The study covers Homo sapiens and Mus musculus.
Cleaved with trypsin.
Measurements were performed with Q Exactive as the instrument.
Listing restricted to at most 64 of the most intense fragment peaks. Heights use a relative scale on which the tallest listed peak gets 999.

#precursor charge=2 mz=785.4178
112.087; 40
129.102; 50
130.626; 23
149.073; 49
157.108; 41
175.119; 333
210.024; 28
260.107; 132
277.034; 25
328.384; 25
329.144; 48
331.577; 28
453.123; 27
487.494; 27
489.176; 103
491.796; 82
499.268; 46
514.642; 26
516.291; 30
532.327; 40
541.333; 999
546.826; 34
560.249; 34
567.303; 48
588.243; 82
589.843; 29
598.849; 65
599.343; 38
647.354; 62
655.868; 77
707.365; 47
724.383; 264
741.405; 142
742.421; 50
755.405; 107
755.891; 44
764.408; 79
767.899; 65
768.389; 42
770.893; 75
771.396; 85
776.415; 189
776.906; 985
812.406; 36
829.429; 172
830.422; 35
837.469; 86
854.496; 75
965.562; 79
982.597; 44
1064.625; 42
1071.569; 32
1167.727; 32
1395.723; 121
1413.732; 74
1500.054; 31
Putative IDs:
#1 MQNDVKLPQGQRR (99%)
Error: +0.3 ppm
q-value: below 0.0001
Order not shown by the fragments: M1-Q2, P8-Q9, G10-R12
Fragment ions:
- 112.087: imm(R-NH3)
- 157.108: y1-H2O
- 175.119: y1
- 260.107: b2
- 329.144: int. NDV
- 489.176: b4
- 491.796: y8++
- 499.268: y4-NH3
- 516.291: y4
- 541.333: y9++
- 560.249: a5
- 567.303: int. PQGQR
- 588.243: b5
- 589.843: y10-H2O++
- 598.849: y10++
- 647.354: y11-NH3++
- 655.868: y11++
- 724.383: y6-NH3
- 741.405: y6
- 776.415: parent-H2O++
- 776.906: parent-NH3++
- 812.406: b7-NH3
- 829.429: b7
- 837.469: y7-NH3
- 854.496: y7
- 965.562: y8-NH3
- 982.597: y8
- 1064.625: y9-NH3
- 1395.723: b12